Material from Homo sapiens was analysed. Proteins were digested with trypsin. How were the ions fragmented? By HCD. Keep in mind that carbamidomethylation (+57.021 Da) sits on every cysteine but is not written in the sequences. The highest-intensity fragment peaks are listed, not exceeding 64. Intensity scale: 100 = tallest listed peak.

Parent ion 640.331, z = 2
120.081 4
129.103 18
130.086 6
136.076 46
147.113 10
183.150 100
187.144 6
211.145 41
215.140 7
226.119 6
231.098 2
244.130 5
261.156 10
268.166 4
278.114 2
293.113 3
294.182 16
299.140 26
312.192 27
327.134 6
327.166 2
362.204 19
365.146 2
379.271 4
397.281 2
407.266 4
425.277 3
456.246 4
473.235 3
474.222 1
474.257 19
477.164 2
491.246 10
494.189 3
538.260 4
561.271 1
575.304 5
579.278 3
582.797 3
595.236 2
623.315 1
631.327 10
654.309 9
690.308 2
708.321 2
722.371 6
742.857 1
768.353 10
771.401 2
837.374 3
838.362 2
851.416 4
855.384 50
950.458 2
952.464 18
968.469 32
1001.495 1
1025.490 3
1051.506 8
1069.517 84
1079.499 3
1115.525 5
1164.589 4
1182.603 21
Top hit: PLTLSNYQ[Deamidated]TNK
Est. probability: 99%
Modified residues: deamidation on Q8
Molecular formula: C56H90N14O20
Theoretical neutral mass: 1278.6456 Da
Intensity explained: 81%
Backbone bonds with an ion: 10 of 10
Precursor neutral mass: 1278.647 Da
Residues whose order the peaks leave open: none
Fragment assignments: 129.103 -> y1-H2O | 130.086 -> y1-NH3 | 136.076 -> immonium Y | 147.113 -> y1 | 183.150 -> a2 | 187.144 -> int(LT-CO) | 211.145 -> b2 | 215.140 -> int(LT) | 231.098 -> int(Q[Deamidated]T) | 244.130 -> y2-NH3 | 261.156 -> y2 | 278.114 -> int(NY) | 293.113 -> int(YQ[Deamidated]) | 294.182 -> b3-H2O | 312.192 -> b3 | 362.204 -> y3 | 365.146 -> int(SNY) | 397.281 -> a4 | 407.266 -> b4-H2O | 425.277 -> b4 | 473.235 -> y4-H2O | 474.222 -> y4-NH3 | 491.246 -> y4 | 494.189 -> int(SNYQ[Deamidated]) | 582.797 -> y10-H2O^2 | 631.327 -> precursor-H2O^2 | 654.309 -> y5 | 768.353 -> y6 | 771.401 -> b7-H2O | 837.374 -> y7-H2O | 838.362 -> y7-NH3 | 855.384 -> y7 | 950.458 -> y8-H2O | 968.469 -> y8 | 1001.495 -> b9-H2O | 1051.506 -> y9-H2O | 1069.517 -> y9 | 1164.589 -> y10-H2O | 1182.603 -> y10